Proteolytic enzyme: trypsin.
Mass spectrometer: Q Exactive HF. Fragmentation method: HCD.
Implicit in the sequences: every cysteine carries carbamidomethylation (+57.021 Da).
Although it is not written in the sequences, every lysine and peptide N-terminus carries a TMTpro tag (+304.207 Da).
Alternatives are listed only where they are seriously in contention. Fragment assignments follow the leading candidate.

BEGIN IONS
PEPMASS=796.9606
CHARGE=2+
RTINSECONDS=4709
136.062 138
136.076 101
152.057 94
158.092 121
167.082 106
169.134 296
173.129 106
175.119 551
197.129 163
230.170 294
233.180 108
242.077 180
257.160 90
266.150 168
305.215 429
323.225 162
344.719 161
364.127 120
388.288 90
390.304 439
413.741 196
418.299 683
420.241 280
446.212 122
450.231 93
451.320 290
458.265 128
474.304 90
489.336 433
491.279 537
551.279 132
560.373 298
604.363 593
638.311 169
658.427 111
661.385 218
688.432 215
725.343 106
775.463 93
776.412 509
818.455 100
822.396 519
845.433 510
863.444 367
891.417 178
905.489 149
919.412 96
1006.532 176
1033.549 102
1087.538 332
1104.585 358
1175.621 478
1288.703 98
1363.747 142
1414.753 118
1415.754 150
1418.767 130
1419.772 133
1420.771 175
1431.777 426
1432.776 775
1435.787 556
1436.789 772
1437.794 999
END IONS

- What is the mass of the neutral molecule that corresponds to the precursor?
  M = (m/z − 1.00728) × 2 = 1591.907 Da.

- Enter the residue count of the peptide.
  The peptide has 12 residues.

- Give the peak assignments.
  158.092: y1-NH3 | 175.119: y1 | 257.160: y2-NH3 | 305.215: whole tag | 390.304: a1 | 418.299: b1 | 474.304: y4 | 489.336: b2 | 560.373: b3 | 658.427: y6 | 688.432: b4 | 775.463: b5 | 818.455: y7 | 905.489: y8 | 1006.532: b7 | 1033.549: y9 | 1104.585: y10 | 1175.621: y11

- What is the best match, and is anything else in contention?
  LAAQSCALSLVR (0.99)

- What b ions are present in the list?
  b1, b2, b3, b4, b5 and b7.

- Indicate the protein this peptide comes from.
  ATP-dependent RNA helicase A (Dhx9, O70133), residues 239 to 250.